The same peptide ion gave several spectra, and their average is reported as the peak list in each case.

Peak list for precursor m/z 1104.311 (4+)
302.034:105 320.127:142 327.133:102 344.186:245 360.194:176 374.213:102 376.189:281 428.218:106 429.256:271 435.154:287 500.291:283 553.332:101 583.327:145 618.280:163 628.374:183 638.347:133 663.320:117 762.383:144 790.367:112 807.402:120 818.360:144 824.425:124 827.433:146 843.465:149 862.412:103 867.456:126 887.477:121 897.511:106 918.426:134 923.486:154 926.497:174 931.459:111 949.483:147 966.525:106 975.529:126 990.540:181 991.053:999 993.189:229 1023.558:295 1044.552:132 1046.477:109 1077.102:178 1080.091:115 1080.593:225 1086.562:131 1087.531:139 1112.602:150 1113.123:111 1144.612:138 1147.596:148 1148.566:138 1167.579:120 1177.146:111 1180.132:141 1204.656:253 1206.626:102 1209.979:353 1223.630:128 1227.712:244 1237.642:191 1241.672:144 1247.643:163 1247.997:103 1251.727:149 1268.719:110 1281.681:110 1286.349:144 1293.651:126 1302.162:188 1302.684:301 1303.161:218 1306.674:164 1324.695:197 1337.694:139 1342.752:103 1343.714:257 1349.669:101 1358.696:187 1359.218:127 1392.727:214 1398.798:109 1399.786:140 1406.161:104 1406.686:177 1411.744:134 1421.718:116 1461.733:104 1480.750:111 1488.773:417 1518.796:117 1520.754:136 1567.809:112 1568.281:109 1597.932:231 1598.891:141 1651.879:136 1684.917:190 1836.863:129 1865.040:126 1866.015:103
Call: FDLLTAYVDELSAPYLEDAEIDFVTDQLGSQLTLKAPNAK
Conf.: 0.90
Mods: none; Matched intensity: 29%; Bond coverage: 18 of 39; Organism: Escherichia coli; Residues whose order the peaks leave open: F1-L3, L4-Y7, D9-E10, S12-A13, P14-Y15, D22-V24, T25-L28, G29-L34, P37-K40
Annotated peaks:
mz,ion
429.256,y4
500.291,y5
628.374,y6
1227.712,y12
1684.917,y16
1023.558,y19++
1080.091,y20++
1144.612,y21++
1180.132,y22++
1237.642,y23++
1302.162,y24++
1358.696,y25++
1488.773,y27++
1567.809,y29++
376.189,b3
824.425,b7
923.486,b8
1167.579,b10
1293.651,y24-NH3++
1349.669,b12-H2O
374.213,internal-PYL
618.280,internal-PYLED
1080.593,y20++ 13C
1302.684,y24++ 13C
1359.218,y25++ 13C

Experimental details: Sampled organism(s): Escherichia coli. MS2 fragmentation method: HCD.